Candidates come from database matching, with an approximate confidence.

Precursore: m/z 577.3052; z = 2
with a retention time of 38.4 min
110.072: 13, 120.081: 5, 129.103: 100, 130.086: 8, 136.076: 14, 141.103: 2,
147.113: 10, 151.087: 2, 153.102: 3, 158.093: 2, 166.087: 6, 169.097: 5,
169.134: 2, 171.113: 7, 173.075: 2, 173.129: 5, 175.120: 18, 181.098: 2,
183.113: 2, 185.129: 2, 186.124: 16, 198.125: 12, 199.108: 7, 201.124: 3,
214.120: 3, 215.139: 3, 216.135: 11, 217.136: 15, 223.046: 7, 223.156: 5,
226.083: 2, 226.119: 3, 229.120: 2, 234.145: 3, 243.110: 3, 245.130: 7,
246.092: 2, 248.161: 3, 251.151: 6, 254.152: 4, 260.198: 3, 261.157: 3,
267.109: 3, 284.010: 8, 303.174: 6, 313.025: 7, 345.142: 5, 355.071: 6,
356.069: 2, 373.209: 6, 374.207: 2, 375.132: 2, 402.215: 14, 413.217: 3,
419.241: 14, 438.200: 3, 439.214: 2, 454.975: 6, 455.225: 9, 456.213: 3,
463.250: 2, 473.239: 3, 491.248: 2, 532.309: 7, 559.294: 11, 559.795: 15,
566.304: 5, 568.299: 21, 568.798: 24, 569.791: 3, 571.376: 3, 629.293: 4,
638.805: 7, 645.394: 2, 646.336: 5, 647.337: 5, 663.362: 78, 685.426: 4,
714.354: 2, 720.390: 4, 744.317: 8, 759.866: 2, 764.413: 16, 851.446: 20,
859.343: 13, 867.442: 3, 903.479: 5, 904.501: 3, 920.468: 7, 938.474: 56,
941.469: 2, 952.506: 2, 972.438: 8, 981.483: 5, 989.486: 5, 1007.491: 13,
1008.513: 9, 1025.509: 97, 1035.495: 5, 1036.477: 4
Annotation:
175.120: y1
419.241: y3
566.304: y4
663.362: y5
764.413: y6
851.446: y7
938.474: y8
1025.509: y9
216.135: b2
491.248: b5
158.093: y1-NH3
402.215: y3-NH3
646.336: y5-NH3
920.468: y8-H2O
1007.491: y9-H2O
198.125: b2-H2O
199.108: b2-NH3
473.239: b5-H2O
463.250: a5
568.299: precursor-H2O(2+)
568.798: precursor-NH3(2+)
217.136: int(PF-CO)
245.130: int(PF)
120.081: imm F
Interpretation: KSSSTPFPFR
Chance of being right: 99%
Lower-ranked matches: none in contention
Monoisotopic mass: 1152.5928 Da | Precursor error: +2.7 ppm | Intensity explained: 49% | Backbone bonds with an ion: 8 of 9 | Protein match: ATPase PAAT (PAAT, Q9H8K7) | Measured neutral mass: 1152.596 Da

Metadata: The sample was prepared from Homo sapiens. These are HCD spectra.